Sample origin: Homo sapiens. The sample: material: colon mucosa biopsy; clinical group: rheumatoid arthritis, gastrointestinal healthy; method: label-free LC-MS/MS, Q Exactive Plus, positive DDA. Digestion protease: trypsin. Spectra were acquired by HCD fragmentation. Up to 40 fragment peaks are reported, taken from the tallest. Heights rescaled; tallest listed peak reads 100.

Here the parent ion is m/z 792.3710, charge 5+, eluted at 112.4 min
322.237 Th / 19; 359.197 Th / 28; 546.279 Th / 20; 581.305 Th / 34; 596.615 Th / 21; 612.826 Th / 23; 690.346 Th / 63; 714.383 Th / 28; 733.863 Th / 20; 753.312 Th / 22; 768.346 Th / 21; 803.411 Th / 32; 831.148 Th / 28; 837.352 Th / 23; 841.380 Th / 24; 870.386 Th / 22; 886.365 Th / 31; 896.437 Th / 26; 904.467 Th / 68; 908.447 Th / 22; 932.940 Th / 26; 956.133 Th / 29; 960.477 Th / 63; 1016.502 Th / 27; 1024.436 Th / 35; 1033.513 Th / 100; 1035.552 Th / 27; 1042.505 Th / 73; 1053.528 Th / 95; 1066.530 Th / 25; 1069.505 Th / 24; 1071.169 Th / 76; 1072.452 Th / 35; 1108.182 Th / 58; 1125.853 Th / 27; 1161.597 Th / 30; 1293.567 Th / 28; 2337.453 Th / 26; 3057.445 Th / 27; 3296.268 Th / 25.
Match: VMETSAQSSGDHQEQHVSVQEMQELKETLNQAETK selected as M+1 (60%)
Neutral mass: 3956.819 Da (M+1 peak)
Peak annotations:
690.346  y6
803.411  y7
904.467  y8
1033.513  y9
1161.597  y10
581.305  y10^2
896.437  y15^2
960.477  y16^2
1053.528  y18^2
359.197  y3-H2O
1016.502  y9-NH3